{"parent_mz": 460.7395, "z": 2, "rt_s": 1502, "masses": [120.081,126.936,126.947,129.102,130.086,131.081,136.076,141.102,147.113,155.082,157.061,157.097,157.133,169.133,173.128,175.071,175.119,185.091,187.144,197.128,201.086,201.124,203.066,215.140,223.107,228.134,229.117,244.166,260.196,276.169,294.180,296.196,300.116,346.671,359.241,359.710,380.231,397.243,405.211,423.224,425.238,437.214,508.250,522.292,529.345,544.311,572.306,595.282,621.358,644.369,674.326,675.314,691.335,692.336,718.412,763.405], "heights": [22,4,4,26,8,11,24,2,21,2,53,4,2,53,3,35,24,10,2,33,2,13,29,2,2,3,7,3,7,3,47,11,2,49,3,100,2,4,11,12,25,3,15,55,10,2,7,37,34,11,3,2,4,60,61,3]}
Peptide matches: {"SDPVVEFK": "99%"}
Modifications: none
Molecular formula: C42H65N9O14
Precursor error: -0.7 ppm
Matched intensity: 62%
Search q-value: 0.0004
Species: Stylophora pistillata
Neutral mass: 919.464 Da
Residues whose order the peaks leave open: S1-D2
Identified fragments:
ion	m/z
Imm-F	120.08
y1-H2O	129.10
y1-NH3	130.09
y1	147.11
internal PV-CO	169.13
a2	175.07
internal PV	197.13
internal VE-CO	201.12
b2	203.07
internal VE	229.12
y2-H2O	276.17
y2	294.18
internal PVV	296.20
b3	300.12
y6++	359.71
y3-H2O	405.21
y3	423.22
internal PVVE	425.24
y4	522.29
internal PVVEF	572.31
y5	621.36
y6	718.41

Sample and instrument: The sample originates from Stylophora pistillata. The sample: material: whole body tissue; treatment: seawater pCO2 ~940 ppm; time: 62 days; medium: seawater at 28 C; method: Q Exactive HF, label-free. Protein cleavage by trypsin. The technique used to fragment the peptides was HCD.